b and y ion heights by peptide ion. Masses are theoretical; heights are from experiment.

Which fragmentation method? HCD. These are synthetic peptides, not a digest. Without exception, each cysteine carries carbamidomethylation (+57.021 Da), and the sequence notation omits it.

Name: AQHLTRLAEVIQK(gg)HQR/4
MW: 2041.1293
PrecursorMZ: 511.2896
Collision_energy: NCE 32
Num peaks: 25
175.119 13 y1
200.103 18 b2
220.622 9 y3(2+)
303.178 19 y2
337.162 12 b3
341.691 6 y4(2+)
354.201 2 b6(2+)
405.720 4 y5(2+)
440.236 25 y3
450.246 2 b4
462.262 13 y6(2+)
510.783 14 b9(2+)
511.796 31 y7(2+)
531.638 15 y12(3+)
560.317 10 b10(2+)
569.332 37 y13(3+)
576.318 3 y8(2+)
611.836 2 y9(2+)
615.018 100 y14(3+)
668.378 6 y10(2+)
682.374 22 y4
796.953 10 y12(2+)
810.433 22 y5
853.495 13 y13(2+)
923.517 7 y6

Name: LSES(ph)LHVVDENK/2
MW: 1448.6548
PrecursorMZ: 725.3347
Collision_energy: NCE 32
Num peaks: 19
147.113 57 y1
201.123 30 b2
261.156 79 y2
390.198 43 y3
420.714 20 y7(2+)
477.256 11 y8(2+)
505.225 60 y4
560.755 9 y9(2+)
604.294 91 y5
668.793 13 y11(2+)
703.362 74 y6
747.307 22 b6
840.421 100 y7
846.376 13 b7
945.444 15 b8
953.505 19 y8
1060.471 10 b9
1189.514 9 b10
1249.546 8 y10

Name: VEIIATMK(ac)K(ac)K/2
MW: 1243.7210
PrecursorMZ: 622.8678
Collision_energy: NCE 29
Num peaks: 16
147.113 4 y1
229.118 99 b2
317.218 11 y2
342.202 50 b3
395.728 2 y6(2+)
452.270 3 y7(2+)
455.286 6 b4
487.324 14 y3
508.812 4 y8(2+)
526.324 2 b5
618.364 16 y4
719.412 46 y5
790.449 100 y6
903.533 62 y7
1016.617 35 y8
1145.660 4 y9

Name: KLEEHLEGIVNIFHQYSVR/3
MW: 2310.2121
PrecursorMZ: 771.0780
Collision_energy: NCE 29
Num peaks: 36
175.119 42 y1
242.186 6 b2
274.187 4 y2
361.219 10 y3
371.229 9 b3
395.204 47 y6(2+)
440.232 6 b7(2+)
468.738 67 y7(2+)
500.271 9 b4
524.283 27 y4
525.285 52 b9(2+)
574.819 32 b10(2+)
582.301 30 y9(2+)
631.841 100 b11(2+)
637.330 17 b5
652.341 54 y5
688.383 33 b12(2+)
716.888 19 y12(2+)
750.414 20 b6
761.917 16 b13(2+)
781.410 28 y13(2+)
789.400 89 y6
830.446 14 b14(2+)
837.952 26 y14(2+)
879.457 9 b7
894.476 10 b15(2+)
906.481 37 y15(2+)
936.469 96 y7
971.003 22 y16(2+)
1035.524 19 y17(2+)
1049.563 40 b9
1092.066 11 y18(2+)
1148.631 9 b10
1163.596 28 y9
1262.664 25 y10
1375.748 7 y11

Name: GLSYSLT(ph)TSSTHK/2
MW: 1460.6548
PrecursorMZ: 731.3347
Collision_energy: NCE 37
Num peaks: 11
147.113 29 y1
171.113 93 b2
258.145 87 b3
284.172 75 y2
385.219 27 y3
472.251 69 y4
508.240 8 b5
559.283 67 y5
660.331 100 y6
841.345 11 y7
1041.461 27 y9

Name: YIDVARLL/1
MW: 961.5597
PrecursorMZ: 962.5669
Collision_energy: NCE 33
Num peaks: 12
245.186 3 y2
277.155 6 b2
392.182 33 b3
401.287 5 y3
472.324 6 y4
491.250 8 b4
562.287 5 b5
571.393 100 y5
686.420 6 y6
718.388 34 b6
799.504 2 y7
831.472 9 b7